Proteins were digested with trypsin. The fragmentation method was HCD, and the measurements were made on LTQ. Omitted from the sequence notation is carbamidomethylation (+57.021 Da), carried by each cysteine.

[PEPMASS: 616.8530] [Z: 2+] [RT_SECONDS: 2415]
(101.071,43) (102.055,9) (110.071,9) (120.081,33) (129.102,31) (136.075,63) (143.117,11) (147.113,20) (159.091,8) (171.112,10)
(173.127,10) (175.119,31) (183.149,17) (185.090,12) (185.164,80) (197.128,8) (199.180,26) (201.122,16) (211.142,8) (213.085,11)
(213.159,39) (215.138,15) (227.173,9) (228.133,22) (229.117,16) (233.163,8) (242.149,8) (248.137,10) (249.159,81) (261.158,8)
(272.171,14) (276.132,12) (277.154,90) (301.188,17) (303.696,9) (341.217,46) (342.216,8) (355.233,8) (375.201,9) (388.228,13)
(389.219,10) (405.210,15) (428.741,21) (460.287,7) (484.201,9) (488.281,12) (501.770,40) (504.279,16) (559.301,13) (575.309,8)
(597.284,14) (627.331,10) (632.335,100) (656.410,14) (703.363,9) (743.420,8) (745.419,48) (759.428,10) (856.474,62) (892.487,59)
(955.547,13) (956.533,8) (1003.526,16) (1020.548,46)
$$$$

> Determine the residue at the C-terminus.
Residue: arginine (R).

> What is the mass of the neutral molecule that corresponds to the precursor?
1231.691 Da, which is the difference m/z − 1.00728 multiplied by 2.

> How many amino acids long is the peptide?
Residue count: 11.

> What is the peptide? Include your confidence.
#1 IVQFLGAVTER - 0.99

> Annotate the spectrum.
{"175.119": "y1", "405.210": "y3", "504.279": "y4", "575.309": "y5", "632.335": "y6", "745.419": "y7", "892.487": "y8", "1020.548": "y9", "213.159": "b2", "341.217": "b3", "488.281": "b4", "1003.526": "y9-NH3", "501.770": "y9-H2O++", "185.164": "a2", "460.287": "a4", "143.117": "int(LG-CO)", "171.112": "int(LG)", "173.127": "int(VT-CO)", "201.122": "int(VT)", "228.133": "int(VQ)", "233.163": "int(FL-CO)", "242.149": "int(LGA)", "248.137": "int(QF-CO)", "261.158": "int(FL)", "276.132": "int(QF)", "375.201": "int(VQF)", "389.219": "int(QFL)", "101.071": "imm. Q", "102.055": "imm. E", "120.081": "imm. F"}

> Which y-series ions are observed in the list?
y1, y3, y4, y5, y6, y7, y8 and y9.

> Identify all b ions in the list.
b2, b3 and b4.